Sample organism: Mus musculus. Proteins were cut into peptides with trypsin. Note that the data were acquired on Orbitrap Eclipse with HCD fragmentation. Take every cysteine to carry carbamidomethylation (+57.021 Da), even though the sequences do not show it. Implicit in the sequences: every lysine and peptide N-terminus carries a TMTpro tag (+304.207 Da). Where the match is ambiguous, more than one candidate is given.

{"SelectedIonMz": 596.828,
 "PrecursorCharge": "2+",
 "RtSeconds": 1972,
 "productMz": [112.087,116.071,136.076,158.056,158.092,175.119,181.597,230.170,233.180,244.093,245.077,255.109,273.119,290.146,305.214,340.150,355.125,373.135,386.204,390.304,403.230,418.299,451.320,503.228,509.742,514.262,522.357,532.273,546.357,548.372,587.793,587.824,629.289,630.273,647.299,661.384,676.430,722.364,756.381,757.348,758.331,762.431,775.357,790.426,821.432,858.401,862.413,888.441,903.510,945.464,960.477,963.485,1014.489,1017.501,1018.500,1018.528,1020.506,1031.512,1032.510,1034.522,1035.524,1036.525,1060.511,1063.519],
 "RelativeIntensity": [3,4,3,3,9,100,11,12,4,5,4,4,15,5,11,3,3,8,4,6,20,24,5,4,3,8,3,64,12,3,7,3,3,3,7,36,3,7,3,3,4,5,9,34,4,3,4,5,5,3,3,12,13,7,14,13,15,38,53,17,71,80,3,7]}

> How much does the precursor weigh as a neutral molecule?
The value is 1191.641 Da, the product of (m/z − 1.00728) and 2.

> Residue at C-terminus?
R = arginine.

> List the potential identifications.
LQDEIDR
Assignment confidence: very strong

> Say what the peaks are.
112.09 imm(R-NH3); 158.09 y1-NH3; 175.12 y1; 244.09 int(QD); 245.08 int(DE); 273.12 y2-NH3; 290.15 y2; 305.21 whole tag; 355.13 int(QDE-H2O); 373.14 int(QDE); 386.20 y3-NH3; 390.30 a1; 403.23 y3; 418.30 b1; 514.26 y4-H2O; 532.27 y4; 546.36 b2; 587.82 parent-H2O 2+; 629.29 y5-H2O; 630.27 y5-NH3; 647.30 y5; 661.38 b3; 757.35 y6-H2O; 758.33 y6-NH3; 762.43 a4; 775.36 y6; 790.43 b4; 903.51 b5; 1018.53 b6

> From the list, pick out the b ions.
b1, b2, b3, b4, b5 and b6.

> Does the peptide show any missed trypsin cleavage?
The peptide contains none.

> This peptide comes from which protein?
Cytochrome P450 3A25 (Cyp3a25, O09158), residues 331 to 337 (shared; other genes: 6).